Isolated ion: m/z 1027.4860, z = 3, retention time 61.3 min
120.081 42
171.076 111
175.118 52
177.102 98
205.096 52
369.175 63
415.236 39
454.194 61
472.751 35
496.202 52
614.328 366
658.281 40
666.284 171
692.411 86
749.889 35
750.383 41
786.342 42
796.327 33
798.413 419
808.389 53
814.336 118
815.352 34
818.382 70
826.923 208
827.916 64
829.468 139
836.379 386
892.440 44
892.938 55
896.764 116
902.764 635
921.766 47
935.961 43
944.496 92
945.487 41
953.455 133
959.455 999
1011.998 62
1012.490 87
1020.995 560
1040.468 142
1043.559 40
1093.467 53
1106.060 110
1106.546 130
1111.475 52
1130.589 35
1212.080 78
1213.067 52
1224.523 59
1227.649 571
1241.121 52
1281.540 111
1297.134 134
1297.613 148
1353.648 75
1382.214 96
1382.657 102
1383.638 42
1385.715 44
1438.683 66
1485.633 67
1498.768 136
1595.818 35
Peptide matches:
1) GFP[+15.9949]GP[+15.9949]P[+15.9949]GPDGLP[+15.9949]GSMGPP[+15.9949]GTPSVDHGFLVTR (prob. 70%)
Neutral mass: 3079.436 Da
What each peak is:
F immonium 120.081
P[+15.9949]G internal 171.076
y1 175.118
a2 177.102
b2 205.096
PP[+15.9949]GT internal 369.175
y7^2+ 415.236
P[+15.9949]GP[+15.9949]P[+15.9949]G internal 454.194
y8^2+ 472.751
P[+15.9949]P[+15.9949]GPD internal 496.202
y11^2+ 614.328
b7 658.281
y6 692.411
y14^2+ 749.889
y15^2+ 798.413
y16^2+ 826.923
y7 829.468
y17^2+ 892.440
y17^2+ iso1 892.938
y18^2+ 935.961
y8 944.496
y29^3+ 959.455
y20-H2O^2+ 1011.998
y20-NH3^2+ 1012.490
y20^2+ 1020.995
b11 1040.468
y9 1043.559
y10 1130.589
y24^2+ 1212.080
y11 1227.649
y26^2+ 1297.134
y27^2+ 1353.648
y13 1385.715
y29^2+ 1438.683
b16 1485.633
y14 1498.768
y15 1595.818

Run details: The specimen is from Homo sapiens. Sample conditions: material: colon biopsy tissue; clinical group: severe ulcerative colitis; treatment: none (no infliximab history). The proteins had been digested by trypsin. Peptides were fragmented with HCD and the spectra were recorded on Orbitrap Exploris 480.